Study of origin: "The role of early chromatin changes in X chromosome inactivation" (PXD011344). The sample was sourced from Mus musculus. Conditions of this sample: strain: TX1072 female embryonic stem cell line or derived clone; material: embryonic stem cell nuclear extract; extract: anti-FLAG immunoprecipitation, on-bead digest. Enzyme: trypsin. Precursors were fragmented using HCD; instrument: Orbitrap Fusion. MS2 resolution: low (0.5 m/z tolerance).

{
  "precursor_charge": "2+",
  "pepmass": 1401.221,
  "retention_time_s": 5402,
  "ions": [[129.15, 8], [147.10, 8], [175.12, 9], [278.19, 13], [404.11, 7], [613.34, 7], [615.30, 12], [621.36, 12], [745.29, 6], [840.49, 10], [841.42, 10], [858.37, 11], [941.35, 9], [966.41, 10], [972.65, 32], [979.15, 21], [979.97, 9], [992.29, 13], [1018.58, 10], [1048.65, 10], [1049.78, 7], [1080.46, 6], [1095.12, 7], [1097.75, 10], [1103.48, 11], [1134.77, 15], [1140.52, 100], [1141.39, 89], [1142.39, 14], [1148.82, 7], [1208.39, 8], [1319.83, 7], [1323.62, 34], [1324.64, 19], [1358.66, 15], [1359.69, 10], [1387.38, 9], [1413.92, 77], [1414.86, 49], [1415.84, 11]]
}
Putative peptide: GIIDLTNMPPTILVPHAGGTSTPPMDR, 0.90
Explained intensity: 23%; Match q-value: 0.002; Protein match: Nuclear receptor corepressor 1 (Ncor1, Q60974); Residues: 1657-1683
Annotation: y1 175.12, y3-NH3 404.11, b6 613.34, y5 615.30, b8-H2O 840.49, b8 858.37, y19++ 972.65, y10 1018.58, y21++ 1095.12, y12-H2O 1208.39, y13 1323.62, y13 13C 1324.64